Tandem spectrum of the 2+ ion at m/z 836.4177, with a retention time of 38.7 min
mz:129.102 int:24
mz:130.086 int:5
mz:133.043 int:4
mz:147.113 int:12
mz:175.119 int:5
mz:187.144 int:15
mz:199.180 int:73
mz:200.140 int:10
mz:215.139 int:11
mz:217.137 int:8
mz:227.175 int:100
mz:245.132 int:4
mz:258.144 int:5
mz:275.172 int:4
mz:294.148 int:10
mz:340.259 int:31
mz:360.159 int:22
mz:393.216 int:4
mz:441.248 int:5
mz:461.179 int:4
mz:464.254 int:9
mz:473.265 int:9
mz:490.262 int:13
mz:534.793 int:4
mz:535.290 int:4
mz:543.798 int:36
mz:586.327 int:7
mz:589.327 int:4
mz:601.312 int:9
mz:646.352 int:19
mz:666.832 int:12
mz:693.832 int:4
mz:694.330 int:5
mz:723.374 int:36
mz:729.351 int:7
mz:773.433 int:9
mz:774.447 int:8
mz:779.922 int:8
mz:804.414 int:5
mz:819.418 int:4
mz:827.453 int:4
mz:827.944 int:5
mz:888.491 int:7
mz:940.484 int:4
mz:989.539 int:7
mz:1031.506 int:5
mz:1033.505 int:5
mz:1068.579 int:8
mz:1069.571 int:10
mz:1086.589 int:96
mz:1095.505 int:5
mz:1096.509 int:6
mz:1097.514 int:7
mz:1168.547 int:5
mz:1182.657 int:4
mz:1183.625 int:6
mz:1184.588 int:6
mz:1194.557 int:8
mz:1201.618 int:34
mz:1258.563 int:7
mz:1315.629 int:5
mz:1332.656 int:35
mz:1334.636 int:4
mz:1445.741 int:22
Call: TIAKYEM(+15.99)DTVLSER [90%]
Formula: C71H118N18O26S
Calculated monoisotopic mass: 1670.8185 Da
Mass error: +1.4 ppm
Bond coverage: 7 of 13
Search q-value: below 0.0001
Organism: Dicentrarchus labrax
Neutral mass: 1670.821 Da
Order not fixed by the main ion series: T1-I2, E6-M7, D8-V10, L11-E13
Matched peaks:
mz:129.102 int:24 n/a
mz:130.086 int:5 n/a
mz:133.043 int:4 n/a
mz:147.113 int:12 n/a
mz:175.119 int:5 y1
mz:187.144 int:15 a2
mz:199.180 int:73 n/a
mz:200.140 int:10 n/a
mz:215.139 int:11 b2
mz:217.137 int:8 n/a
mz:227.175 int:100 n/a
mz:245.132 int:4 n/a
mz:258.144 int:5 n/a
mz:275.172 int:4 n/a
mz:294.148 int:10 n/a
mz:340.259 int:31 n/a
mz:360.159 int:22 n/a
mz:393.216 int:4 n/a
mz:441.248 int:5 n/a
mz:461.179 int:4 n/a
mz:464.254 int:9 n/a
mz:473.265 int:9 n/a
mz:490.262 int:13 n/a
mz:534.793 int:4 n/a
mz:535.290 int:4 n/a
mz:543.798 int:36 n/a
mz:586.327 int:7 n/a
mz:589.327 int:4 n/a
mz:601.312 int:9 n/a
mz:646.352 int:19 n/a
mz:666.832 int:12 n/a
mz:693.832 int:4 y11(2+)
mz:694.330 int:5 y11(2+) isotope
mz:723.374 int:36 n/a
mz:729.351 int:7 y12(2+)
mz:773.433 int:9 n/a
mz:774.447 int:8 n/a
mz:779.922 int:8 n/a
mz:804.414 int:5 prec-CH4SO(2+)
mz:819.418 int:4 y7
mz:827.453 int:4 n/a
mz:827.944 int:5 n/a
mz:888.491 int:7 n/a
mz:940.484 int:4 n/a
mz:989.539 int:7 n/a
mz:1031.506 int:5 y9-CH4SO
mz:1033.505 int:5 n/a
mz:1068.579 int:8 n/a
mz:1069.571 int:10 n/a
mz:1086.589 int:96 n/a
mz:1095.505 int:5 y9
mz:1096.509 int:6 y9 isotope
mz:1097.514 int:7 y9 2nd isotope
mz:1168.547 int:5 b10
mz:1182.657 int:4 n/a
mz:1183.625 int:6 n/a
mz:1184.588 int:6 n/a
mz:1194.557 int:8 y10-CH4SO
mz:1201.618 int:34 n/a
mz:1258.563 int:7 y10
mz:1315.629 int:5 n/a
mz:1332.656 int:35 n/a
mz:1334.636 int:4 n/a
mz:1445.741 int:22 n/a

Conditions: Origin (species): Dicentrarchus labrax. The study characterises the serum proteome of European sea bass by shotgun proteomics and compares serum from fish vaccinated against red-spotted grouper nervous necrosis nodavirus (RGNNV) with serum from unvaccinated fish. The sample: material: blood serum. Protein digestion was performed with trypsin. Acquisition was done on Orbitrap Exploris 480.